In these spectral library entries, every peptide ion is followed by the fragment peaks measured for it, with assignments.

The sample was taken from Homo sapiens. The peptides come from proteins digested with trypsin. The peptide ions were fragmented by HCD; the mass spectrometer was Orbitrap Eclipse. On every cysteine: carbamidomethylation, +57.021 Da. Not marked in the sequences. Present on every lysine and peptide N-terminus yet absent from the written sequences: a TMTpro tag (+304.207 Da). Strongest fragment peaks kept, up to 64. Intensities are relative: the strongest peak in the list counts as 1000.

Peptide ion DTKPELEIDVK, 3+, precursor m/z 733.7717
110.071, 82
120.080, 109
125.190, 81
136.075, 118
140.353, 82
148.986, 92
158.441, 83
175.118, 248
181.611, 1000
230.169, 647
232.176, 171
288.202, 213
305.213, 395 intact tag
323.224, 89
362.234, 89
388.286, 145
420.240, 322 b1
451.318, 715 y1
463.300, 127
468.276, 89
469.227, 81 internal PELE
477.298, 298 b3++
538.350, 116
550.387, 627 y2
590.346, 218 b5++
600.847, 281
631.340, 101
636.365, 184
646.886, 196 b6++
665.414, 448 y3
700.360, 106
711.408, 612 b7++
717.446, 87
718.369, 231
778.497, 268 y4
797.468, 116
816.441, 103
824.962, 114
825.463, 408 b9++
890.536, 167 y10++
907.538, 164 y5
924.427, 97
948.049, 144
953.585, 161 b3
985.572, 135
1013.586, 102
1019.581, 183
1020.083, 312
1022.090, 475
1200.681, 83
1246.716, 560 y8
1265.687, 84
1304.654, 143
1305.655, 292
1306.761, 83
1308.671, 173
1309.672, 250
1310.673, 456
1311.675, 460
1312.783, 99
1495.801, 83
1649.915, 86 b9
1885.038, 83
1889.055, 118
Est. probability: 99%

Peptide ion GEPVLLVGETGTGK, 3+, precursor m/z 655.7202
120.080, 96
157.096, 26 internal VG
159.076, 28 internal TG
181.609, 50
185.164, 35 internal VL-CO
187.070, 35 internal GE
199.180, 40 internal LL-CO
213.086, 33
213.159, 26 internal VL
227.174, 42 internal LL
230.169, 61
233.179, 30
270.107, 36 internal GET-H2O
270.180, 31 internal LVG
286.139, 33 internal VGE
286.164, 94
288.118, 44 internal GET
294.668, 128
296.192, 25 y3-H2O++
299.134, 43
305.213, 72 intact tag
324.702, 61 y4-H2O++
330.205, 38
344.202, 152
370.171, 32
375.226, 43 y5-H2O++
388.286, 40
400.744, 322
451.318, 290 y1
457.286, 173
491.277, 308 b2
508.340, 380 y2
522.355, 45
576.329, 24
588.329, 59 b3
598.386, 88
609.387, 160 y3
623.402, 36
648.398, 68 y4-H2O
659.402, 89 a4
666.408, 312 y4
686.395, 53
687.397, 858 b4
698.458, 29
749.445, 61 y5-H2O
767.456, 157 y5
772.486, 45 a5
775.387, 105
783.432, 41
799.478, 59
800.481, 1000 b5
878.486, 29 y6-H2O
885.569, 24 a6
896.500, 35 y6
913.564, 357 b6
922.455, 67
935.508, 97 y7-H2O
953.518, 147 y7
981.493, 26
1012.632, 86 b7
1034.575, 27 y8-H2O
1052.585, 30 y8
1069.521, 29
1069.654, 33 b8
Est. probability: 99%

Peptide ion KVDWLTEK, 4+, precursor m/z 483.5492
159.091, 133 immonium W
181.607, 13
187.086, 19
194.647, 12
203.102, 42 internal TE-CO
226.163, 15 y1++
230.169, 41
231.097, 15 internal TE
233.180, 20
263.138, 104
281.679, 42 y2-H2O++
284.102, 13
301.676, 12
305.214, 60 intact tag
355.263, 21
369.261, 114 b1++
370.569, 22
376.250, 14
388.287, 24
404.798, 29
418.297, 14
418.795, 86 b2++
426.774, 37
427.308, 13
433.782, 18
440.316, 15
451.319, 286 y1
475.807, 52
476.288, 13
476.308, 1000 b3++
478.956, 13
479.294, 14 precursor-NH3++++
490.293, 57
498.338, 20
504.819, 37
510.819, 38
525.354, 11
538.850, 18
547.361, 40
555.350, 116
561.360, 34
562.351, 37 y2-H2O
568.847, 12
569.348, 328 b4++
575.382, 20
580.361, 170 y2
592.325, 12
595.893, 13
603.377, 60
611.892, 30
625.889, 81 b5++
660.397, 13
663.398, 20 y3-H2O
667.408, 30 b6-H2O++
681.408, 187 y3
704.424, 51
776.481, 13 y4-H2O
790.473, 24
791.473, 30
794.485, 29 y4
796.491, 32
977.551, 13
981.565, 12
982.569, 15
Est. probability: 99%

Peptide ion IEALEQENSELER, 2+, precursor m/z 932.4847
112.551, 148
112.562, 110
112.601, 164
112.604, 115
112.631, 128
118.718, 141
118.768, 129
118.772, 156
125.403, 128
125.406, 154
125.457, 106
125.461, 169
125.465, 99
125.485, 128
138.055, 205
140.588, 125
140.652, 121
140.657, 137
149.239, 131
149.305, 118
149.309, 142
158.092, 132 y1-NH3
158.786, 171
158.791, 115
158.820, 137
169.200, 107
175.119, 607 y1
180.666, 109
181.611, 1000
215.139, 104
230.170, 218
233.180, 173
240.097, 111
240.541, 102
243.133, 195
258.108, 159
305.214, 500 intact tag
323.224, 129
390.303, 338 a1
392.246, 121
417.245, 302 y3
418.298, 299 b1
451.320, 195
546.288, 116 y4
547.341, 389 b2
588.367, 100
618.378, 378 b3
633.318, 170 y5
731.462, 277 b4
747.363, 305 y6
769.388, 229
860.505, 191 b5
1004.460, 271 y8
1133.514, 146 y9
1246.588, 146 y10
1317.624, 473 y11
1446.669, 328 y12
1559.751, 110
1685.794, 189
1691.820, 142
1702.827, 293
1703.819, 373
1706.842, 228
1708.840, 309
Est. probability: 99%

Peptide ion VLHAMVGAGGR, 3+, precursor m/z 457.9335
110.071, 793 immonium H
115.086, 32
120.081, 273
143.118, 26
158.092, 157 y1-NH3
172.108, 29
175.090, 39 internal AM-CO
175.119, 209 y1
181.108, 29 internal HA-CO
181.606, 32
181.613, 79
203.084, 39 internal AM
203.121, 30
209.103, 43 internal HA
215.113, 61 y2-NH3
223.155, 24
227.066, 24
230.170, 29
249.123, 26
272.135, 107 y3-NH3
288.137, 29 internal MVG
289.161, 37 y3
305.214, 112 intact tag
313.719, 101
327.215, 29
327.716, 535 b3++
343.172, 43 y4-NH3
345.224, 176
360.199, 41 y4
362.235, 24
363.235, 192 b4++
376.251, 31
376.287, 140 a1
382.183, 26
400.193, 100 y5-NH3
403.279, 31
404.282, 636 b1
417.220, 263 y5
419.256, 45
420.241, 55
428.216, 35 y9++
451.319, 24
460.251, 73
477.262, 52
489.371, 66 a2
499.262, 40 y6-NH3
504.309, 43
516.288, 254 y6
516.364, 38
517.366, 1000 b2
532.341, 24
536.298, 39
546.284, 59
564.294, 132
571.282, 28
589.293, 64
607.336, 41
635.331, 74
647.328, 254 y7
654.424, 26 b3
718.365, 274 y8
737.363, 31
855.422, 48 y9
968.509, 31 y10
Est. probability: 99%

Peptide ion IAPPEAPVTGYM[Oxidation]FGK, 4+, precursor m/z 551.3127
110.071, 43
120.080, 193 immonium F
136.075, 150 immonium Y
169.133, 127 internal PV-CO
181.612, 132
183.149, 46
195.112, 41 internal PP
197.128, 91 internal PV
227.102, 78 internal PE
230.170, 100
232.176, 31
233.180, 39
280.165, 85 internal PVT-H2O
293.697, 145
296.160, 29
298.176, 57 internal PVT
305.214, 167 intact tag
322.139, 38 internal TGY
323.224, 31
324.155, 97 internal PPE
339.202, 30
342.223, 36
355.197, 37 internal PVTG
376.287, 34
388.287, 36
390.303, 127 a1
395.192, 60 internal APPE
404.282, 153
406.745, 53
418.298, 398 b1
420.241, 111
436.251, 38
451.319, 292 y1
452.282, 147
461.340, 33 a2
488.332, 63
489.335, 1000 b2
490.265, 66
507.337, 29
508.341, 403 y2
518.260, 52 internal PVTGY
523.355, 32
538.352, 30
548.372, 36
561.331, 86
564.403, 30
586.388, 48 b3
612.312, 43
655.409, 247 y3
674.414, 64
689.407, 92
710.345, 32
737.392, 31
738.446, 53 y4-CH4SO
788.469, 56
812.482, 107 b5
871.497, 30
883.519, 155 b6
940.488, 48
941.486, 91
944.499, 50
945.502, 67
958.528, 34 y6-CH4SO
970.580, 35
Est. probability: 90%